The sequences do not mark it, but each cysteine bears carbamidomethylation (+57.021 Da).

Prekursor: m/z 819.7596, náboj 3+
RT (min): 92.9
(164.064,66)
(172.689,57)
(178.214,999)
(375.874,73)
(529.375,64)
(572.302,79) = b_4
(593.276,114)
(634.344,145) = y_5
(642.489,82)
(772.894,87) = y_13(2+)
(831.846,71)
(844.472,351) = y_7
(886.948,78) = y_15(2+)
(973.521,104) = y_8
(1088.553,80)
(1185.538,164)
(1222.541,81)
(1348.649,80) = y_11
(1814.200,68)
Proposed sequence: ELSK(+114.04)IPMPVNFNEPLSMLQR (confidence 90%)
Modified residues: a diglycine remnant of ubiquitin on K4 | Molecular formula: C108H177N29O32S2 | Precursor mass error: +0.6 ppm | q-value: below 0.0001 | Protein's organism: Homo sapiens | Measured neutral mass: 2456.257 Da

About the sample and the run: The sample under study is from Homo sapiens. Recorded for this sample: strain: HEK293T; material: cells; genotype: mysterin ATPase mutant (K2426A/K2775A) overexpression; extract: K-ε-GG ubiquitin remnant peptide enrichment. Proteolysis was carried out with trypsin. Acquired on Orbitrap Fusion Lumos with HCD.